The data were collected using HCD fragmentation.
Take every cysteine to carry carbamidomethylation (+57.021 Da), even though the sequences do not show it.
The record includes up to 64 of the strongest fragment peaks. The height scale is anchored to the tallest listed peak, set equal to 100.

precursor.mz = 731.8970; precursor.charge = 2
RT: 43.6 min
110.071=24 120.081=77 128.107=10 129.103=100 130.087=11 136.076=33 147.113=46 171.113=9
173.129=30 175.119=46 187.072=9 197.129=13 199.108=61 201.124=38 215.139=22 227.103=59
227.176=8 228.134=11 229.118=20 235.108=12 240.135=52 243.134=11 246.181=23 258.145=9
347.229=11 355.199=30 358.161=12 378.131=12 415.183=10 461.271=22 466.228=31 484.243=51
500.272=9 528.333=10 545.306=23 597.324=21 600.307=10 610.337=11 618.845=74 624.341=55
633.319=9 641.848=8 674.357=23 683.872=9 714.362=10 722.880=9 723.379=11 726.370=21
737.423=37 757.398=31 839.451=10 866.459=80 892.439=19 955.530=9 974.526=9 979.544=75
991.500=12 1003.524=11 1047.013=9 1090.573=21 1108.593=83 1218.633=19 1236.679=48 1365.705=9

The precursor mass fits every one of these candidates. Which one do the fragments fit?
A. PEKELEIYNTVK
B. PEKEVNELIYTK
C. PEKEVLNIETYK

A
Matched ions (b and y): 18 for A, 9 for B and 9 for C.

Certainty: 99%
Assigned peaks: 129.103: y1-H2O | 1108.593: y9 | 866.459: y7 | 979.544: y8 | 618.845: y10(2+) | 199.108: a2 | 227.103: b2 | 624.341: y5 | 240.135: internal-EK-H2O | 484.243: b4 | 1236.679: y10 | 147.113: y1 | 201.124: internal-TV | 737.423: y6 | 136.076: immonium Y | 466.228: b4-H2O | 173.129: internal-TV-CO | 355.199: b3 | 674.357: y11-H2O(2+) | 246.181: y2 | 461.271: y4 | 215.139: internal-EL-CO | 1090.573: y9-H2O | 597.324: b5 | 726.370: b6 | 610.337: y10-NH3(2+) | 723.379: precursor-NH3(2+) | 130.087: y1-NH3 | 347.229: y3 | 243.134: internal-EL | 600.307: b10-H2O(2+) | 839.451: b7 | 1365.705: y11 | 258.145: internal-EK | 500.272: internal-EKEL | 722.880: precursor-H2O(2+)